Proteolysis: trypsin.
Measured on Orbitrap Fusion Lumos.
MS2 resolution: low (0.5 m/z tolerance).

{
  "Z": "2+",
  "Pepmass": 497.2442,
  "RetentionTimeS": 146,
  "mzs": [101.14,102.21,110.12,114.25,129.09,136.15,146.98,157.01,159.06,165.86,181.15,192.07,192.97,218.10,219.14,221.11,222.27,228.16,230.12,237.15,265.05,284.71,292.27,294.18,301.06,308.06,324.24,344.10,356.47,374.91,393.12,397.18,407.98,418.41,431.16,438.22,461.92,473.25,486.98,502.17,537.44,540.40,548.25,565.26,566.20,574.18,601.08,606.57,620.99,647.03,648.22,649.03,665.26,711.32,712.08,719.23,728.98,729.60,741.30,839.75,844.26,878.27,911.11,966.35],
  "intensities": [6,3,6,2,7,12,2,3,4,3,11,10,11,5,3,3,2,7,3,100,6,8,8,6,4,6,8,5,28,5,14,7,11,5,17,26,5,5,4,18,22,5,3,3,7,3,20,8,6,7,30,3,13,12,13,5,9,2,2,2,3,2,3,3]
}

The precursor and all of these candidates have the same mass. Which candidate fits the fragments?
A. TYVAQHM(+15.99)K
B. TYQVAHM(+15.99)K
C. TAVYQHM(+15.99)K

Candidate B.

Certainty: very high, 99%
Fragment ions:
* 110.12 = imm. H
* 129.09 = y1-H2O
* 136.15 = imm. Y
* 146.98 = y1
* 237.15 = a2
* 265.05 = b2
* 294.18 = y2
* 301.06 = y5^2
* 393.12 = b3
* 431.16 = y3
* 502.17 = y4
* 711.32 = y6-H2O